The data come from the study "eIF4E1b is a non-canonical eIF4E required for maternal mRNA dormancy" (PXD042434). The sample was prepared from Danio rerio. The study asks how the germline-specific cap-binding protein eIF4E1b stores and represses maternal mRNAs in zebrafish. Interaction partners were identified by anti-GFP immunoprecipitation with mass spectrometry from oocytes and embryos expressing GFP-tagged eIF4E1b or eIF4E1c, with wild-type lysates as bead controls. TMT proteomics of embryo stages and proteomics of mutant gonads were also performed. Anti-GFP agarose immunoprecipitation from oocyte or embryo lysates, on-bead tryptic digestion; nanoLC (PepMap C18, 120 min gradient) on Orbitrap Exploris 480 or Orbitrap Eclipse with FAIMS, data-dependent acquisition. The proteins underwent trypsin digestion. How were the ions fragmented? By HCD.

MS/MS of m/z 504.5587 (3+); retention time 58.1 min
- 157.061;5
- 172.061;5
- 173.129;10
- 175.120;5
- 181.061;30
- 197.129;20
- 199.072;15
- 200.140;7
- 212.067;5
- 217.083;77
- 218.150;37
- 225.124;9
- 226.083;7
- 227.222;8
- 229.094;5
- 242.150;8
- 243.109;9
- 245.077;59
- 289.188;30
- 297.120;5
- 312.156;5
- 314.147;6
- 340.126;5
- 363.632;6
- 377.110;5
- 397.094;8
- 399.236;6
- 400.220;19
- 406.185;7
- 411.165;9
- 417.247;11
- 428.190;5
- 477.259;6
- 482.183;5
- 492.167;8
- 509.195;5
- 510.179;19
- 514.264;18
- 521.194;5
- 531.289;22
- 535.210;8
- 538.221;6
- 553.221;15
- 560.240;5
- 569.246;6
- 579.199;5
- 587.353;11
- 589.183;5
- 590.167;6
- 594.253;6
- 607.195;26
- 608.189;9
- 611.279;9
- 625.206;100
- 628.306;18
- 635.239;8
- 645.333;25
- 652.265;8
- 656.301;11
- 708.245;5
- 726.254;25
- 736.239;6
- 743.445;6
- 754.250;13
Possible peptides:
1) DELQDEINNQAAK, carrying an aluminium ion in place of three protons (+23.958 Da) at an undetermined site - good
Protein: Myosin-9 isoform X1 (myh9b, A0AC58J082); Residues: 1707-1719; Protein's organism: Danio rerio; Observed mass: 1510.654 Da
Fragment annotation: y2-H2O (200.140), a2 (217.083), y2 (218.150), internal NN (229.094), internal LQ (242.150), internal NQ (243.109), b2 (245.077), y3 (289.188), internal NQA (314.147), internal QD(al)E (397.094), y4-H2O (399.236), y4-NH3 (400.220), y4 (417.247), internal NNQA (428.190), internal ELQD(al) (510.179), y5-NH3 (514.264), y5 (531.289), y10-NH3²⁺ (569.246), b5-H2O (607.195), b5 (625.206), y6-NH3 (628.306), y6 (645.333), a6 (726.254), b6-H2O (736.239), b6 (754.250)